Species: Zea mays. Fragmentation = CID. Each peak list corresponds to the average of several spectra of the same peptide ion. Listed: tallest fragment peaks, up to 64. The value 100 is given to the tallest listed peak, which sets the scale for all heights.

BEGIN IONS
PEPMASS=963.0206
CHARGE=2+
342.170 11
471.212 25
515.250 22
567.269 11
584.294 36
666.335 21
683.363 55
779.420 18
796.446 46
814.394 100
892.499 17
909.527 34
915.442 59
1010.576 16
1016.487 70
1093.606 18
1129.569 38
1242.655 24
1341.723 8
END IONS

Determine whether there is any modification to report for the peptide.
Nope.

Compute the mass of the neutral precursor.
First m/z − 1.00728, then × 2: 1924.027 Da.

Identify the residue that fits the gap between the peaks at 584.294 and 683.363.
With a residue mass of 99.068, valine (V) matches the gap of 99.069.

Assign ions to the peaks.
814.39 y7, 1016.49 y9, 915.44 y8, 683.36 b6, 796.45 b7, 1129.57 y10, 584.29 b5, 909.53 b8, 471.21 b4, 1242.66 y11, 515.25 y4, 666.34 b6-NH3, 1093.61 b10-H2O, 779.42 b7-NH3, 892.50 b8-NH3, 1010.58 b9, 342.17 b3, 567.27 b5-NH3, 1341.72 y12

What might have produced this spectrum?
NNLELVLLTTPTTPNER (prob. 99%)

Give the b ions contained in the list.
b3, b4, b5, b6, b7, b8 and b9.

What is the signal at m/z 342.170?
m/z 342.170 is identified as b3, representing the first 3 residues (NNL), charge 1+.

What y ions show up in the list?
y4, y7, y8, y9, y10, y11 and y12.

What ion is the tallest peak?
The identity of the m/z 814.394 peak is y7: the last 7 residues (PTTPNER), charge 1+.